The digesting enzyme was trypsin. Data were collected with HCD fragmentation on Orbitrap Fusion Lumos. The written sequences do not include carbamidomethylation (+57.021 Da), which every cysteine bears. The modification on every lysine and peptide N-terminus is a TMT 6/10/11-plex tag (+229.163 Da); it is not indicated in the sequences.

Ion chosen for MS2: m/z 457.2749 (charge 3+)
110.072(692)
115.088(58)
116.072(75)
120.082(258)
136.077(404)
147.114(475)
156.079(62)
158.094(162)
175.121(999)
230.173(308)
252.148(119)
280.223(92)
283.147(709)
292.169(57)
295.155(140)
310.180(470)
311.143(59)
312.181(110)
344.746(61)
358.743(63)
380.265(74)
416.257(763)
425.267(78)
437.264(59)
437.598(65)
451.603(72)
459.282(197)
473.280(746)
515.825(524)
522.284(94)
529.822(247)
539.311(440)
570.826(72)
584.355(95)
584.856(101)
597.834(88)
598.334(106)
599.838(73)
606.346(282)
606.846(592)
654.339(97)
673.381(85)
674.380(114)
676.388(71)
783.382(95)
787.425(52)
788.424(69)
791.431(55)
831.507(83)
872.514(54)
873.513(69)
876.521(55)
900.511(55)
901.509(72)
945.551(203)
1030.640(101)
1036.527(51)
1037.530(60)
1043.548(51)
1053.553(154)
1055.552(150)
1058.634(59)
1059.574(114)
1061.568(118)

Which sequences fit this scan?
KEDNLHR
Match probability: 0.99
Competing matches: none in contention

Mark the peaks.
y1 175.121
y2 312.181
y3 425.267
y4 539.311
y5 654.339
y6 783.382
b2++ 358.743
b3 831.507
b3++ 416.257
b4 945.551
b4++ 473.280
b5 1058.634
b5++ 529.822
y1-NH3 158.094
y2-NH3 295.155
y4-NH3 522.284
a5 1030.640
precursor-NH3+++ 451.603
imm H 110.072
tag ion 230.173